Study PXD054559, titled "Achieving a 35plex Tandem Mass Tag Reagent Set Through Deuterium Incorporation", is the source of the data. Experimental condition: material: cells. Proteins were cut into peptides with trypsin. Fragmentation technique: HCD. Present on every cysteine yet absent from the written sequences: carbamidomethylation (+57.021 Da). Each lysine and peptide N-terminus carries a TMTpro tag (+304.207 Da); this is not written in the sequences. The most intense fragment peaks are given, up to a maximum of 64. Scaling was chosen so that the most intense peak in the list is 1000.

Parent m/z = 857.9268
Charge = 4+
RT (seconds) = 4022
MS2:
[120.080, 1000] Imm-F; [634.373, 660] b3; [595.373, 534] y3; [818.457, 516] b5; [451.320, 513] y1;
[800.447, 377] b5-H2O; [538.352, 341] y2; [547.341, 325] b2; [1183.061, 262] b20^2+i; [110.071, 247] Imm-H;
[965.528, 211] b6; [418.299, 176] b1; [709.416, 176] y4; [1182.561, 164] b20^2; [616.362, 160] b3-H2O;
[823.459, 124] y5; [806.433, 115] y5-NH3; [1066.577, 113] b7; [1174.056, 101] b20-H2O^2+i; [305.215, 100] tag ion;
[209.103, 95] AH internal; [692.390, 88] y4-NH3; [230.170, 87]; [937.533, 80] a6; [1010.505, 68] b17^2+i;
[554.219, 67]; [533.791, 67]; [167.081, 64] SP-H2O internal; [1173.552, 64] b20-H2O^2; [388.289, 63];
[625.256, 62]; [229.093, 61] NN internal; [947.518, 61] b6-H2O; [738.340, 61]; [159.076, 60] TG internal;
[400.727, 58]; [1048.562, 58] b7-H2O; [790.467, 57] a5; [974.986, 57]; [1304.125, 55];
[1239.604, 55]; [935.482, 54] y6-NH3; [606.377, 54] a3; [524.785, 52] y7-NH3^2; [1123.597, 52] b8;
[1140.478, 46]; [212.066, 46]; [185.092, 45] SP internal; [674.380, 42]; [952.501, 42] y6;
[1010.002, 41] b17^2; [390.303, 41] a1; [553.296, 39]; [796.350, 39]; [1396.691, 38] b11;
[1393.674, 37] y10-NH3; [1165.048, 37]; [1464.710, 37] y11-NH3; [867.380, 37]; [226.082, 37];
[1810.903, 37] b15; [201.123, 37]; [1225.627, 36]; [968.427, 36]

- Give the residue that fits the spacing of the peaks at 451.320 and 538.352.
  Gap: 87.032 | Match: serine (S) | Residue mass: 87.032

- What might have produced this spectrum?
  #1 LESPSFTGTGDTEIAHATEDLENNGSK: 99%

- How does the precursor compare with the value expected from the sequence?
  A theoretical m/z of 857.9292 puts the error at -2.8 ppm.

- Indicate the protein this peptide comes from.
  RNA cytosine C(5)-methyltransferase NSUN2 (NSUN2, Q08J23), residues 471 to 497.

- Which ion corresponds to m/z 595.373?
  Peak at m/z 595.373, assigned y3: the last 3 residues (GSK), charge 1+.

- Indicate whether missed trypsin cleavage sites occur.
  No site was missed.